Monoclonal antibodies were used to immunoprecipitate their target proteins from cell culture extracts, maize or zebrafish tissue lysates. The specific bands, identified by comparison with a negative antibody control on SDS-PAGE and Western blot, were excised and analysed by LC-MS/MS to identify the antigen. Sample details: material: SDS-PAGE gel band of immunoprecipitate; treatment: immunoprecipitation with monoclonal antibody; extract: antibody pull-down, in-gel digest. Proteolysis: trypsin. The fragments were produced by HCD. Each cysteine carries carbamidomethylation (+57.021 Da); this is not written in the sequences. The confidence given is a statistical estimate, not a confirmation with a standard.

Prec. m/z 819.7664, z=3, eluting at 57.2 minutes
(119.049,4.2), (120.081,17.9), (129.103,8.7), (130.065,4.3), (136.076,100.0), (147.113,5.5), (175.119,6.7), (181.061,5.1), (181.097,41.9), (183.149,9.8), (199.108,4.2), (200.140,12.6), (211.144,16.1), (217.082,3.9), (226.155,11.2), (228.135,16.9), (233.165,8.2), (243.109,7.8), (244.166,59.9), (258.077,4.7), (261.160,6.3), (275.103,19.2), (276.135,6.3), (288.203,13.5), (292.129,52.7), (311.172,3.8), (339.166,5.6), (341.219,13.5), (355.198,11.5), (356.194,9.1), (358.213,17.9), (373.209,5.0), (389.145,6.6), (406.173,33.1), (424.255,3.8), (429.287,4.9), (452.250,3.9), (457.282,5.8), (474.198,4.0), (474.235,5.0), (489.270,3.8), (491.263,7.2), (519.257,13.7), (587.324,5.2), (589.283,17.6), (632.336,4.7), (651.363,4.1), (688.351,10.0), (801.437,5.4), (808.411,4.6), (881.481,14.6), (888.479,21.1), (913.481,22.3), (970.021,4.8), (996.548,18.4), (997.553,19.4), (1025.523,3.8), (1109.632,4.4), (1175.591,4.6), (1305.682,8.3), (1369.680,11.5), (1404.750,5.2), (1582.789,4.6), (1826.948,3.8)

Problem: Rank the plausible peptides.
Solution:
1. YQNLLPLFVGHNM[Oxidation]LLVSEEPK (confidence 99%)

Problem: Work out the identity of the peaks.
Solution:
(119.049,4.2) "?", (120.081,17.9) "immonium F", (129.103,8.7) "y1-H2O", (130.065,4.3) "?", (136.076,100.0) "immonium Y", (147.113,5.5) "y1", (175.119,6.7) "?", (181.061,5.1) "?", (181.097,41.9) "?", (183.149,9.8) "LP-CO internal", (199.108,4.2) "?", (200.140,12.6) "NL-CO internal", (211.144,16.1) "LP internal", (217.082,3.9) "SE internal", (226.155,11.2) "y2-H2O", (228.135,16.9) "NL internal", (233.165,8.2) "LF-CO internal", (243.109,7.8) "QN internal", (244.166,59.9) "y2", (258.077,4.7) "?", (261.160,6.3) "LF internal", (275.103,19.2) "b2-NH3", (276.135,6.3) "?", (288.203,13.5) "?", (292.129,52.7) "b2", (311.172,3.8) "?", (339.166,5.6) "?", (341.219,13.5) "NLL internal", (355.198,11.5) "y3-H2O", (356.194,9.1) "QNL internal", (358.213,17.9) "PLF internal", (373.209,5.0) "y3", (389.145,6.6) "b3-NH3", (406.173,33.1) "b3", (424.255,3.8) "?", (429.287,4.9) "?", (452.250,3.9) "?", (457.282,5.8) "PLFV internal", (474.198,4.0) "?", (474.235,5.0) "?", (489.270,3.8) "?", (491.263,7.2) "a4", (519.257,13.7) "b4", (587.324,5.2) "?", (589.283,17.6) "y5", (632.336,4.7) "b5", (651.363,4.1) "PLFVGH internal", (688.351,10.0) "y6", (801.437,5.4) "y7", (808.411,4.6) "y14^2", (881.481,14.6) "y16-CH4SO^2", (888.479,21.1) "?", (913.481,22.3) "y16^2", (970.021,4.8) "y17^2", (996.548,18.4) "?", (997.553,19.4) "y9-CH4SO", (1025.523,3.8) "?", (1109.632,4.4) "?", (1175.591,4.6) "y10", (1305.682,8.3) "y12-CH4SO", (1369.680,11.5) "y12", (1404.750,5.2) "y13-CH4SO", (1582.789,4.6) "?", (1826.948,3.8) "?"

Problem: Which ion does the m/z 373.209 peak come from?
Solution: Assignment for m/z 373.209: y3, i.e. the last 3 residues (EPK), charge 1+.

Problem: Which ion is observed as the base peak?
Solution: The signal at m/z 136.076 corresponds to immonium Y, namely the immonium ion of tyrosine.